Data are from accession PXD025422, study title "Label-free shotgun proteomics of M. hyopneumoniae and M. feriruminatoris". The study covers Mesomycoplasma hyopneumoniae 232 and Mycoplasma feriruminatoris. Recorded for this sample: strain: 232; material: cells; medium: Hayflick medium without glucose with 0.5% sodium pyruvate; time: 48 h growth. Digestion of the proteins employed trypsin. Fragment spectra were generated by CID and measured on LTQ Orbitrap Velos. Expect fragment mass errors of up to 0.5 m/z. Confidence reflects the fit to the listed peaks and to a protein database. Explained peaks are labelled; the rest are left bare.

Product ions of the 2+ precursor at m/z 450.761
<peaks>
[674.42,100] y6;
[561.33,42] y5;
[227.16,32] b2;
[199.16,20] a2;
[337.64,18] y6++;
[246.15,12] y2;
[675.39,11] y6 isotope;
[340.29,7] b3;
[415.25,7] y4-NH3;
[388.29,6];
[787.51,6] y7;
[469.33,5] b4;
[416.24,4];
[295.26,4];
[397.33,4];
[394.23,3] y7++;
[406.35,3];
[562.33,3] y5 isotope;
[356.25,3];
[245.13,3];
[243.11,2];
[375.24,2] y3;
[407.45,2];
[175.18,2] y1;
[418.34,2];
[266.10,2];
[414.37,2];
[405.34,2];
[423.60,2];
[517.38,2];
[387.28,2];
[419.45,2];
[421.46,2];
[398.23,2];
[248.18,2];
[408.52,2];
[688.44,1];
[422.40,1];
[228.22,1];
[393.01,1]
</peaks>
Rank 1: ILIEGEAR [99%]
Mods: none; Molecular formula: C39H69N11O13; Explained intensity: 82%; Cleavages seen: 7 of 7; Source protein: Lipoprotein (mhp336, Q600W8); Location: 246-253; Observed mass: 899.507 Da; Order taken from the database: none